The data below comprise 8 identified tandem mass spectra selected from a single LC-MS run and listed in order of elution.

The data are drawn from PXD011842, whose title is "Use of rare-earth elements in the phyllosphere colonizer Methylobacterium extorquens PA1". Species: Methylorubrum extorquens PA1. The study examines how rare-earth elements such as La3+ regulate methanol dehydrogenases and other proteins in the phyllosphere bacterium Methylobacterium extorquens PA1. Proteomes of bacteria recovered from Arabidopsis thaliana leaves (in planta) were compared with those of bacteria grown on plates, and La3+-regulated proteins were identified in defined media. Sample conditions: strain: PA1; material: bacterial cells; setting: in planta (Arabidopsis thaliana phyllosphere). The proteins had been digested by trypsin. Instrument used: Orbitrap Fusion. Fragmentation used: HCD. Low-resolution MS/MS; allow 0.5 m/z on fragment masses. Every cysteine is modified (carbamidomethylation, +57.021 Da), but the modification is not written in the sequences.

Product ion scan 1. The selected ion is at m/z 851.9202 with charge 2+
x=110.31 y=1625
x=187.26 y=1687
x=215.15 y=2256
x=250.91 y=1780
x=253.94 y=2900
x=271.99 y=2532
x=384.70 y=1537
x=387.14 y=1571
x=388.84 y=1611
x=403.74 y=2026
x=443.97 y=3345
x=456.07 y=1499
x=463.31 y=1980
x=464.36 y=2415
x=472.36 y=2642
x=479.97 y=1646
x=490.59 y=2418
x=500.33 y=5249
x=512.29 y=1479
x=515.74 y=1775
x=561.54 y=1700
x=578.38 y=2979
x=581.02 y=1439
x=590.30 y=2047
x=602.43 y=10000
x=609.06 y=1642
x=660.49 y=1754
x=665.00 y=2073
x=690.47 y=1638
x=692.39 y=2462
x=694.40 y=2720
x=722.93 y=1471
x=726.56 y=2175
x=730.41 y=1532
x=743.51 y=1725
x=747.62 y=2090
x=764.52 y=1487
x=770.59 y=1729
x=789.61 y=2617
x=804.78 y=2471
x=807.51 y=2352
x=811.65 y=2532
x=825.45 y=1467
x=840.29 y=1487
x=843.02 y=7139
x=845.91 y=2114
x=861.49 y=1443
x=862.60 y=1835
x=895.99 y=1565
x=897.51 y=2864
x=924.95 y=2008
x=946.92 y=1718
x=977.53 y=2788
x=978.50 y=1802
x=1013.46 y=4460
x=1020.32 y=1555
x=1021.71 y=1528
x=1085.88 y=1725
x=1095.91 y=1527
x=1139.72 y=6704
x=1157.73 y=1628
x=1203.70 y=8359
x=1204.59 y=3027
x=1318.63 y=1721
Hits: {"LTGLDPEGLDLM(+15.99)AGER": "fairly confident"}
Modified residues: oxidation on M12 | Precursor mass error: +0.9 ppm | Order not shown by the fragments: L1-T2, P6-E7, G8-L9, L11-R16
Annotated peaks:
m/z 692.39: y6
m/z 807.51: y7
m/z 977.53: y9
m/z 1203.70: y11
m/z 602.43: y11++
m/z 1318.63: y12
m/z 215.15: b2
m/z 271.99: b3
m/z 500.33: b5
m/z 726.56: b7
m/z 187.26: a2
m/z 472.36: a5
m/z 843.02: precursor-H2O++
m/z 978.50: y9 iso1
m/z 1204.59: y11 iso1

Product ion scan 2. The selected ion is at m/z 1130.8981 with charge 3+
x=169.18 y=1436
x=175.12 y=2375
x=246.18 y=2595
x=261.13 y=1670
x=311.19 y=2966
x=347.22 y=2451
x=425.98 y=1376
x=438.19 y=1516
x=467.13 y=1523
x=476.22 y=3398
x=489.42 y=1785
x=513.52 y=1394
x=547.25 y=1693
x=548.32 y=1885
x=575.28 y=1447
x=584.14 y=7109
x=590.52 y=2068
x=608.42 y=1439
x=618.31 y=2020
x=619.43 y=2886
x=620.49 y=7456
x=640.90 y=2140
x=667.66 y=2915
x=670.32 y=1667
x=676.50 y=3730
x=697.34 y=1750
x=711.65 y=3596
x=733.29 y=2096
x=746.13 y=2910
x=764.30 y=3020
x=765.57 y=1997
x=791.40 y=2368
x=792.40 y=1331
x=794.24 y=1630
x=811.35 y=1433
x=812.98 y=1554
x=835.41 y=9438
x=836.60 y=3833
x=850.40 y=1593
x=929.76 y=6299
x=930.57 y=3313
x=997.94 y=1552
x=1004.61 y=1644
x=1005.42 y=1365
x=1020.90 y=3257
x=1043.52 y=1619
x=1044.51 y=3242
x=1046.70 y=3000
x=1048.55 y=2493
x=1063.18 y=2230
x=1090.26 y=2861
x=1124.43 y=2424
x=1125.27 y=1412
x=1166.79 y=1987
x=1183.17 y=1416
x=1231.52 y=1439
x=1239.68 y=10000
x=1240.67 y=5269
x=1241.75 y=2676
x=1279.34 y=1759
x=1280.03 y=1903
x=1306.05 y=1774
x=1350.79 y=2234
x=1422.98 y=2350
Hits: {"ALNHATGVAPYALAACADLGDVPVNPVDAAETAR": "confident"}
Modified residues: only the fixed ones | Precursor mass error: +1.5 ppm | Order not shown by the fragments: A1-T6, G7-V8, P10-Y11, L13-A14, A17-V22, P23-V24
Annotated peaks:
m/z 175.12: y1
m/z 246.18: y2
m/z 347.22: y3
m/z 476.22: y4
m/z 547.25: y5
m/z 618.31: y6
m/z 733.29: y7
m/z 1043.52: y10
m/z 1239.68: y12
m/z 620.49: y12++
m/z 1020.90: y20++
m/z 608.42: b6
m/z 764.30: b8
m/z 835.41: b9
m/z 548.32: b11++
m/z 584.14: b12++
m/z 1350.79: b14
m/z 711.65: b15++
m/z 791.40: b16++
m/z 1231.52: b25++
m/z 1280.03: b26++
m/z 1422.98: b29++
m/z 836.60: b9 iso1
m/z 1240.67: y12 iso1

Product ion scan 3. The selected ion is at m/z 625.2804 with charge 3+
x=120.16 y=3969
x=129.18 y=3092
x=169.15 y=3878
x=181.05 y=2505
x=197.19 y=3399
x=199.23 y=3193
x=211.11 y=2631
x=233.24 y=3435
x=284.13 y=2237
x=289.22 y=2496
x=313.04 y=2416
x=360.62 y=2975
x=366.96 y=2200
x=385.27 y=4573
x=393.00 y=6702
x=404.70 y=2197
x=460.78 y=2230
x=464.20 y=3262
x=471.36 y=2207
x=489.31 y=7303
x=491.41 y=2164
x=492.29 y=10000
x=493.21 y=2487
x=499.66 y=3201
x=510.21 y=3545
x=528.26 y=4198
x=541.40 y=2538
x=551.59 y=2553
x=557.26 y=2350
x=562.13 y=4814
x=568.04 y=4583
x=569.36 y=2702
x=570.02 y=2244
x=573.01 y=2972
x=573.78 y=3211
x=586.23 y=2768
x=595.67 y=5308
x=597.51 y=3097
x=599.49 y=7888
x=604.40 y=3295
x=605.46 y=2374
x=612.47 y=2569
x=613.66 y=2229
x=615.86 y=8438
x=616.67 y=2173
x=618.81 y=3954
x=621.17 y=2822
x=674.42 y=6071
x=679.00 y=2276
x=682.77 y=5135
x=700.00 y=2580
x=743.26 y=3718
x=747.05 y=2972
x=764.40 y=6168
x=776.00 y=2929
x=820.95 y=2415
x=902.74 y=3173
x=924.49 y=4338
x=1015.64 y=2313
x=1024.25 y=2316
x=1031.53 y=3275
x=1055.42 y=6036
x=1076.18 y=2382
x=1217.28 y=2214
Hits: {"(-17.03)-QDPSVIPVMCCDTVNR": "confident"}
Modified residues: cyclisation to pyroglutamate on the N-terminus | Precursor mass error: +1.3 ppm | Order not shown by the fragments: Q1-P3, S4-V5, I6-V8, T13-V14, N15-R16
Annotated peaks:
m/z 289.22: y2
m/z 489.31: y4
m/z 604.40: y5
m/z 764.40: y6
m/z 924.49: y7
m/z 1055.42: y8
m/z 528.26: y8++
m/z 682.77: y11++
m/z 776.00: y13++
m/z 510.21: b5
m/z 471.36: y4-H2O
m/z 492.29: b5-H2O
m/z 199.23: a2

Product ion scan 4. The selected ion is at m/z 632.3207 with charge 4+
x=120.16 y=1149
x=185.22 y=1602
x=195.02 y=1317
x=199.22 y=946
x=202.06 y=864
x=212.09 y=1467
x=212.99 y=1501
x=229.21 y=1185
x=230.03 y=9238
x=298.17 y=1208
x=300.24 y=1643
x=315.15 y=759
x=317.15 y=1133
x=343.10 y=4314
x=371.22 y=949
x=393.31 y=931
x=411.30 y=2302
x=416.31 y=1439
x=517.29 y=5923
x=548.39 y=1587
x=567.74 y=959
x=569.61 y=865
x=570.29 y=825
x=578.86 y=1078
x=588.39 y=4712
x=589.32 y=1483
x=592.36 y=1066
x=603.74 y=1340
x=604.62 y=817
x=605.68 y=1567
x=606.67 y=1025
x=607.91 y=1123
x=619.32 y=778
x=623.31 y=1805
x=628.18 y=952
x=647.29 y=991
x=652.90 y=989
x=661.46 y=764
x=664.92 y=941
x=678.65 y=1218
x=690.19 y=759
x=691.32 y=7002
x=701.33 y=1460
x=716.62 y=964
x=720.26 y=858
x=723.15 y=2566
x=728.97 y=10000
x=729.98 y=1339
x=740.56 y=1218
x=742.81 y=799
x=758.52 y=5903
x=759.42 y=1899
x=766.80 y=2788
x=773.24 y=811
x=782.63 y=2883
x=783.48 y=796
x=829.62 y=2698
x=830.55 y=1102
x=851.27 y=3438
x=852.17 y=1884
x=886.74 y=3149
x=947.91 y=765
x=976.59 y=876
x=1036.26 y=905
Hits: {"DNLLDAIAHGDGDKDFAGLATVAAR": "confident"}
Modified residues: none | Precursor mass error: +1.1 ppm | Order not shown by the fragments: D1-N2, A6-I7, G10-D15, A23-R25
Annotated peaks:
m/z 317.15: y3
m/z 416.31: y4
m/z 517.29: y5
m/z 588.39: y6
m/z 701.33: y7
m/z 758.52: y8
m/z 829.62: y9
m/z 976.59: y10
m/z 782.63: y16++
m/z 851.27: y17++
m/z 886.74: y18++
m/z 652.90: y20+++
m/z 1036.26: y21++
m/z 691.32: y21+++
m/z 728.97: y22+++
m/z 230.03: b2
m/z 343.10: b3
m/z 300.24: y3-NH3
m/z 570.29: y6-H2O
m/z 212.09: b2-H2O
m/z 212.99: b2-NH3
m/z 202.06: a2
m/z 315.15: a3
m/z 120.16: immonium F
m/z 589.32: y6 iso1
m/z 759.42: y8 iso1
m/z 830.55: y9 iso1

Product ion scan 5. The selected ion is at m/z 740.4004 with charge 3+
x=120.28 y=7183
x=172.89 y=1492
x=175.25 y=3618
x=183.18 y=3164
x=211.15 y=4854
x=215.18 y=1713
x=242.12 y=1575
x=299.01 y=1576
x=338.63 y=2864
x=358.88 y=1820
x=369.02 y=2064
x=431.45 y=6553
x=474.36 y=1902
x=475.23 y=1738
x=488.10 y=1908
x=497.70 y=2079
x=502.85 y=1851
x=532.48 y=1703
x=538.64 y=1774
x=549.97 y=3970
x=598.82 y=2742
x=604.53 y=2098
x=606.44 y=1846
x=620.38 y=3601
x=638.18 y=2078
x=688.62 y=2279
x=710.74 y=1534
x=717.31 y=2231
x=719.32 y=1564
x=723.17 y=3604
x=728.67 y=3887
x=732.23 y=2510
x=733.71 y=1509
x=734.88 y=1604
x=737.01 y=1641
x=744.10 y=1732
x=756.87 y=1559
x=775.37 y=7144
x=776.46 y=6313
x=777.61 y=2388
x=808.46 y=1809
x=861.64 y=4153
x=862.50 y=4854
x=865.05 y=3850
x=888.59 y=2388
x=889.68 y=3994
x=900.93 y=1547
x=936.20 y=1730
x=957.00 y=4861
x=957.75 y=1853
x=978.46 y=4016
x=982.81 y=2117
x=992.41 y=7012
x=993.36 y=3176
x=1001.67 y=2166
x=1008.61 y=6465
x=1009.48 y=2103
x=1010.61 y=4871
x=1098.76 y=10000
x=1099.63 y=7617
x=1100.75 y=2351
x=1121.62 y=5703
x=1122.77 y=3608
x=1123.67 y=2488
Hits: {"RSEFGVNAFLPLLGDEVSLR": "confident"}
Modified residues: none | Precursor mass error: +2.1 ppm | Order not shown by the fragments: R1-A8, G14-E16, V17-L19
Annotated peaks:
m/z 175.25: y1
m/z 474.36: y4
m/z 775.37: y7
m/z 888.59: y8
m/z 1001.67: y9
m/z 1098.76: y10
m/z 549.97: y10++
m/z 606.44: y11++
m/z 861.64: b8
m/z 431.45: b8++
m/z 1008.61: b9
m/z 1121.62: b10
m/z 723.17: b13++
m/z 957.75: b18-H2O++
m/z 734.88: precursor-H2O+++
m/z 120.28: immonium F
m/z 1009.48: b9 iso1
m/z 1099.63: y10 iso1
m/z 1122.77: b10 iso1

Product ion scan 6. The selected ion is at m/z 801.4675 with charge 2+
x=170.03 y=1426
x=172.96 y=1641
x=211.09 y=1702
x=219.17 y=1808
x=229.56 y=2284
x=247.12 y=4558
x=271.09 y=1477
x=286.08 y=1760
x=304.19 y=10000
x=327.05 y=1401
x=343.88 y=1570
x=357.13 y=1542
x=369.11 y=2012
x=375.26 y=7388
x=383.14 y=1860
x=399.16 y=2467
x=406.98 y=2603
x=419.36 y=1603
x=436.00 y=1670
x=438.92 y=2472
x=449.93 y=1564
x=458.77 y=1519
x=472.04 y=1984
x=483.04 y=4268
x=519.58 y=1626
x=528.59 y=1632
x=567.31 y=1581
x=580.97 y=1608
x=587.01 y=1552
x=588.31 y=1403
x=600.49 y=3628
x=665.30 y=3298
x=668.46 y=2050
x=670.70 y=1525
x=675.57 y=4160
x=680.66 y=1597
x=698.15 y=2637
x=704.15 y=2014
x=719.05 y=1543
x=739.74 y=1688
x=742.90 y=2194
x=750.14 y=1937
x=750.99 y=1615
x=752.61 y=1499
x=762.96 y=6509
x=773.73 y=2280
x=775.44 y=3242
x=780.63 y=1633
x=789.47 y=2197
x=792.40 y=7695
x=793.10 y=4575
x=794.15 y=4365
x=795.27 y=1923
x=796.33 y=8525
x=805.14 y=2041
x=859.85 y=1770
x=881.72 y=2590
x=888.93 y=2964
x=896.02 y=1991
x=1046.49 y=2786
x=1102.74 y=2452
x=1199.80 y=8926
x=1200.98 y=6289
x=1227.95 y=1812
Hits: {"VFGVPTILTSVIAER": "confident"}
Modified residues: none | Precursor mass error: +1.0 ppm | Order not shown by the fragments: V1-F2, G3-V4, T6-L8, T9-I12, A13-R15
Annotated peaks:
m/z 375.26: y3
m/z 775.44: y7
m/z 1102.74: y10
m/z 1199.80: y11
m/z 600.49: y11++
m/z 247.12: b2
m/z 219.17: a2
m/z 304.19: y2 or b3
m/z 792.40: precursor-H2O++
m/z 1200.98: y11 iso1

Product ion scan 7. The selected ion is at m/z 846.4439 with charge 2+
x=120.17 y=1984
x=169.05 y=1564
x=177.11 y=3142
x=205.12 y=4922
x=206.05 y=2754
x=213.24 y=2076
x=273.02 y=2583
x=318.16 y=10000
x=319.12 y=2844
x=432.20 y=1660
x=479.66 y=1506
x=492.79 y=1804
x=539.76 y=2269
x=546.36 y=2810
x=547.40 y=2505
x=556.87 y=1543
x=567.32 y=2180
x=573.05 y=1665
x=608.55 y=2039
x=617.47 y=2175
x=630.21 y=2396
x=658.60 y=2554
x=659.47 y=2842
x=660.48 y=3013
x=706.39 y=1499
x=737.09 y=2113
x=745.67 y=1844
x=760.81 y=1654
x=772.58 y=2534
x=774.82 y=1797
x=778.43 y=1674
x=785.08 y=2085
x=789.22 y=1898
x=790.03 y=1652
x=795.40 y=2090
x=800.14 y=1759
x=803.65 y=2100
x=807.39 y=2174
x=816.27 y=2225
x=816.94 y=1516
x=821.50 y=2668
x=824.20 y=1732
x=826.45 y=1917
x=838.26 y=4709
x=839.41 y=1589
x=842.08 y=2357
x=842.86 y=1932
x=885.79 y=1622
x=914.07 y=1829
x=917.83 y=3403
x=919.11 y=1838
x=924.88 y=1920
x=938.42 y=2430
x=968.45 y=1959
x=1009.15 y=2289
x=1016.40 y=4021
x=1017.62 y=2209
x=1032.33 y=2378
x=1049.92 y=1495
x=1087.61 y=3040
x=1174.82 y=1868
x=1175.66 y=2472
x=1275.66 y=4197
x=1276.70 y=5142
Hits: {"GFLVTSADELINWAR": "confident"}
Modified residues: none | Precursor mass error: +3.2 ppm | Taxon: Methylorubrum extorquens | Order not shown by the fragments: G1-F2, D8-E9, W13-R15
Annotated peaks:
m/z 432.20: y3
m/z 546.36: y4
m/z 659.47: y5
m/z 772.58: y6
m/z 1016.40: y8
m/z 1087.61: y9
m/z 1174.82: y10
m/z 1275.66: y11
m/z 205.12: b2
m/z 318.16: b3
m/z 177.11: a2
m/z 120.17: immonium F

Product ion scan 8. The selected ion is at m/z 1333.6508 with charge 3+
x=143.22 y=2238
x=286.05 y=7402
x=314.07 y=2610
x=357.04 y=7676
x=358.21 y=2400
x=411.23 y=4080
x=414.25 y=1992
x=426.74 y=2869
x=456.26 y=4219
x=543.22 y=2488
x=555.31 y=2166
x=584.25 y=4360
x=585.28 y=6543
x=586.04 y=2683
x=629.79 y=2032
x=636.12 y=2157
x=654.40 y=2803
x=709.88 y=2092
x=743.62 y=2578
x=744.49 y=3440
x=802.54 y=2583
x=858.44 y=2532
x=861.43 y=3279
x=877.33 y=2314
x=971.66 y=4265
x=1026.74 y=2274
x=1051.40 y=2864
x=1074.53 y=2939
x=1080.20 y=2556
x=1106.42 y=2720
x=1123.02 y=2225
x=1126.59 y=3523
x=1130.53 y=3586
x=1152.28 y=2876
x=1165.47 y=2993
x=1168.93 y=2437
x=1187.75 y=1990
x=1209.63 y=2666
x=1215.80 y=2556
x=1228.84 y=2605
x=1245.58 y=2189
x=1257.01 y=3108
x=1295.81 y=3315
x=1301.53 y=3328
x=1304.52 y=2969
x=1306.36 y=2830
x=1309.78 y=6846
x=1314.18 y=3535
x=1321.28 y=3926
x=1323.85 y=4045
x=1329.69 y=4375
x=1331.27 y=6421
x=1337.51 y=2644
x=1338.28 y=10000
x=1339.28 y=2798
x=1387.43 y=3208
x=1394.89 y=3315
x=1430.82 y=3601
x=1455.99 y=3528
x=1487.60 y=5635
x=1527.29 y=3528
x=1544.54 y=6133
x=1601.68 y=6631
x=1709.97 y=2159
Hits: {"AVDAVQSEILDAIGGMDAEDQVAVDEAMIALDGTPNKAR": "fairly confident"}
Modified residues: none | Precursor mass error: +1.4 ppm | Taxon: Methylorubrum extorquens | Order not shown by the fragments: A1-D3, S7-L10, D11-I13, G14-V24, E26-A30, D32-T34, P35-R39
Annotated peaks:
m/z 585.28: y5
m/z 858.44: y8
m/z 971.66: y9
m/z 1601.68: y15
m/z 1337.51: y26++
m/z 1487.60: y29++
m/z 286.05: b3
m/z 357.04: b4
m/z 456.26: b5
m/z 584.25: b6
m/z 1257.01: b25++
m/z 654.40: b7-NH3 or b13-H2O++
m/z 358.21: b4 iso1